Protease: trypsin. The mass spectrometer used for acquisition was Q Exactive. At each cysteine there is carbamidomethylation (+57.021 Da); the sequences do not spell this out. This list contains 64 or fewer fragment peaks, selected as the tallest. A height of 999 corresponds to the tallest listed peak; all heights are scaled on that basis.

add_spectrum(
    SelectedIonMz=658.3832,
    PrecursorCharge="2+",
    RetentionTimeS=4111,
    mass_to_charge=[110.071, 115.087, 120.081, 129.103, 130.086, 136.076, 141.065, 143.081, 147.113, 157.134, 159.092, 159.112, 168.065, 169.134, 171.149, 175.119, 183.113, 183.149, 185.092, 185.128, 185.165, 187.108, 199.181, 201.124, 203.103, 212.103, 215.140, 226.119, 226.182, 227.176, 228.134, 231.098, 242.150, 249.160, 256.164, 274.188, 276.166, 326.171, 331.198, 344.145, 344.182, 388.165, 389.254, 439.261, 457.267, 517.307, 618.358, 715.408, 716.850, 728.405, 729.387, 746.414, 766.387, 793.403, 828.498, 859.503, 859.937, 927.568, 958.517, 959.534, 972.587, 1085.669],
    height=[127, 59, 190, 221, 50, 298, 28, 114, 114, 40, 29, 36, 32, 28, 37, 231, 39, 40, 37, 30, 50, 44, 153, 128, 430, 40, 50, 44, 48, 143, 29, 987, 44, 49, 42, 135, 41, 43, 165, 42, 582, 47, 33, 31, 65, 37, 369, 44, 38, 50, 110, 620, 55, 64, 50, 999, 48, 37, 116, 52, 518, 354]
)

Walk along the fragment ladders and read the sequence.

The precursor sits at m/z 658.3832 with charge 2+, so the neutral mass is 1314.752 Da.

Stepping through the y ions from the C-terminus, beginning from water plus a proton (19.018):
y1 175.119: +156.101 = R
y2 276.166: +101.047 = T
y3 389.254: +113.088 = L/I
y4 517.307: +128.053 = Q
y5 618.358: +101.051 = T
y6 746.414: +128.056 = Q
y7 859.503: +113.089 = L/I
y8 972.587: +113.084 = L/I
y9 1085.669: +113.082 = L/I
Last y -> MH+ (whole peptide): 230.09 = a gap that could be E + T, or M + V

With a proton (1.007) as the starting point, the b ladder from the N-terminus reads:
b2 231.098: +230.091 = a gap that could be E + T, or M + V
b3 344.182: +113.084 = L/I
b4 457.267: +113.085 = L/I

Partial sequence: <gap 230.091>LLLQTQLTR. L stands for leucine or isoleucine, which have the same mass.

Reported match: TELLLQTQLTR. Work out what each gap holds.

TE accounts for the 230.091 gap (calc. 230.090).
Peptide mass: 1314.751 Da (calculated).

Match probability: 0.99
Peaks accounted for: 175.119 = y1; 276.166 = y2; 389.254 = y3; 517.307 = y4; 618.358 = y5; 746.414 = y6; 859.503 = y7; 972.587 = y8; 1085.669 = y9; 231.098 = b2; 344.182 = b3; 457.267 = b4; 728.405 = y6-H2O; 729.387 = y6-NH3; 326.171 = b3-H2O; 439.261 = b4-H2O; 203.103 = a2; 199.181 = int(LL-CO); 215.140 = int(LT); 227.176 = int(LL); 242.150 = int(LQ)